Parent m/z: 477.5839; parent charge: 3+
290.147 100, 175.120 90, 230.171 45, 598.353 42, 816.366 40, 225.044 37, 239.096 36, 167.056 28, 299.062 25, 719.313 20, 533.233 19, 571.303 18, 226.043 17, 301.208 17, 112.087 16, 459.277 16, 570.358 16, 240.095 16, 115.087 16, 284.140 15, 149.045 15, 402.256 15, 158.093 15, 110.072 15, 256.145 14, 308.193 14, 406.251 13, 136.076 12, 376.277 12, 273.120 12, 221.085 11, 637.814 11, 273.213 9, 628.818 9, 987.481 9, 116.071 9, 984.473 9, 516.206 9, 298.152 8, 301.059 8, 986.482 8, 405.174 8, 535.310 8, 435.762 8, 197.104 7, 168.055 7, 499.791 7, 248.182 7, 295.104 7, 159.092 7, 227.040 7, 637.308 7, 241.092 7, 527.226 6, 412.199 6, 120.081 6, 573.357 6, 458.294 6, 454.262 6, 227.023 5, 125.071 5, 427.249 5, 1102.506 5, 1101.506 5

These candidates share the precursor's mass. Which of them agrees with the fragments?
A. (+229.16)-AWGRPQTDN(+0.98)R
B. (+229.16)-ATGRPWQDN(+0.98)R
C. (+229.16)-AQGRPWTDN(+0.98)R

B = (+229.16)-ATGRPWQDN(+0.98)R.

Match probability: 0.99
Matched peaks:
290.147	y2
175.120	y1
230.171	intact tag
598.353	b4-NH3
816.366	y6
719.313	y5
533.233	y4
571.303	b8^2
301.208	b1
112.087	immonium R-NH3
459.277	b3
284.140	PW internal
402.256	b2
158.093	y1-NH3
256.145	PW-CO internal
308.193	b4^2
273.120	y2-NH3
273.213	a1
628.818	b9^2
516.206	y4-NH3
405.174	y3
159.092	immonium W
527.226	PWQD internal
412.199	PWQ internal